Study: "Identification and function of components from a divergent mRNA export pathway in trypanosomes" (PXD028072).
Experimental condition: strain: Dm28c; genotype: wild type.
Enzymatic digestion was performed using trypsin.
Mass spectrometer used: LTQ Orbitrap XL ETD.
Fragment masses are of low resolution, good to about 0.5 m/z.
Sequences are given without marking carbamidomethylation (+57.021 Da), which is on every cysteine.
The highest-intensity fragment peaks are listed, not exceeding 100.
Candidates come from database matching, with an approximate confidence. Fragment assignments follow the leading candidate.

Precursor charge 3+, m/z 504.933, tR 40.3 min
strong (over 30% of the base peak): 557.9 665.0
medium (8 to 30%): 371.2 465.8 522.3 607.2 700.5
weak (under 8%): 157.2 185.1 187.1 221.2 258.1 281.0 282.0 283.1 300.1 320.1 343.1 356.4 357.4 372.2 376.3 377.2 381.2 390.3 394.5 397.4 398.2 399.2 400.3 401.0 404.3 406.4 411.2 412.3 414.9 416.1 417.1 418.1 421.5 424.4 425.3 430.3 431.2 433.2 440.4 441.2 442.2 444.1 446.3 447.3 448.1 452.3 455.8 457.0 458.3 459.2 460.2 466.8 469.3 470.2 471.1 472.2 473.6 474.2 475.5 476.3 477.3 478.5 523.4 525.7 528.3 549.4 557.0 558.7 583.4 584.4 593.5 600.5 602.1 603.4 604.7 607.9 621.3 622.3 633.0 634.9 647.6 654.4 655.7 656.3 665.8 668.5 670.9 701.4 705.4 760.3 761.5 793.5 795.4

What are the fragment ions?
430.3 y7 2+ | 465.8 y8 2+ +A | 522.3 y9 2+ +L | 557.9 y10 2+ +A | 665.0 y12 2+ +DV | 700.5 y13 2+ +A | 185.1 b2 +LA | 300.1 b3 +D | 399.2 b4 +V | 583.4 b6 +AL | 371.2 a4 | 607.2 y11 2+ or y5-H2O | 400.3 b4 isotope

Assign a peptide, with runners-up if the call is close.
LADVALAM[Oxidation]SHEALR
Chance of being right: 0.99

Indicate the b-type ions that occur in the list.
b2, b3, b4 and b6.

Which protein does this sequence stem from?
Histidine ammonia-lyase (TCDM_05967, V5BD20), residues 122 to 135.

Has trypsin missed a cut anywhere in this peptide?
No site was missed.